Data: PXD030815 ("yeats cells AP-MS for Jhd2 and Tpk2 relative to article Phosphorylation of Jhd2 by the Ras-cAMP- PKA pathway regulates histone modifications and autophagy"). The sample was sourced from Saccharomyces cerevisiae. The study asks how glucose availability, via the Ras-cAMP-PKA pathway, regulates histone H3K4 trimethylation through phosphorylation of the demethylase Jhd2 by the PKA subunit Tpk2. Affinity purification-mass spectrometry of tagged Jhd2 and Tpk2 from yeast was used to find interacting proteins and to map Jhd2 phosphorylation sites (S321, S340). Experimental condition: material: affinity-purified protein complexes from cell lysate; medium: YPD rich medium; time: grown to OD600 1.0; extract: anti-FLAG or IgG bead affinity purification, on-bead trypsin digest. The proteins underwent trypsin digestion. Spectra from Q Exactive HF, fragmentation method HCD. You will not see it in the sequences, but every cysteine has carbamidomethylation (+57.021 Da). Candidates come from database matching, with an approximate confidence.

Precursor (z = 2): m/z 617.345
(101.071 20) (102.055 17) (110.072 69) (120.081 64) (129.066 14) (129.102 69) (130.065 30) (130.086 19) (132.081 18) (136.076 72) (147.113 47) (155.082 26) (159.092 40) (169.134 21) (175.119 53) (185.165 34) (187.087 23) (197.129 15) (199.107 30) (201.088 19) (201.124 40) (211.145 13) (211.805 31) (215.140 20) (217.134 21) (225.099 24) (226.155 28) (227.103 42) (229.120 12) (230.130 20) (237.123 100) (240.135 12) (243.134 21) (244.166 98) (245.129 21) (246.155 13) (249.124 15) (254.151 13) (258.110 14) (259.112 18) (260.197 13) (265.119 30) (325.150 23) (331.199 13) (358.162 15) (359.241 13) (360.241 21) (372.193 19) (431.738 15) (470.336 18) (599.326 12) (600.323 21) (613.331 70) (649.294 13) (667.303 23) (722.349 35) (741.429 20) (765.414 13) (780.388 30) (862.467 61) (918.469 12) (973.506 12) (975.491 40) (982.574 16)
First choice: HSDLVDLPLPK
Estimated probability: 99%
Other candidates: none close
Modified residues: none
Formula: C56H92N14O17
Calculated monoisotopic mass: 1232.6765 Da
Intensity explained: 24%
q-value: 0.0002
Protein match: Anthranilate phosphoribosyltransferase (TRP4, P07285)
Protein positions: 82-92
Taxon: Saccharomyces cerevisiae
Measured neutral mass: 1232.675 Da
Residues the ladder does not order: H1-S2, D3-D6, P8-L9
Peaks accounted for:
147.113  y1
244.166  y2
225.099  b2
667.303  b6
780.388  b7
129.102  y1-H2O
130.086  y1-NH3
226.155  y2-H2O
649.294  b6-H2O
325.150  b6-H2O²⁺
110.072  imm(H)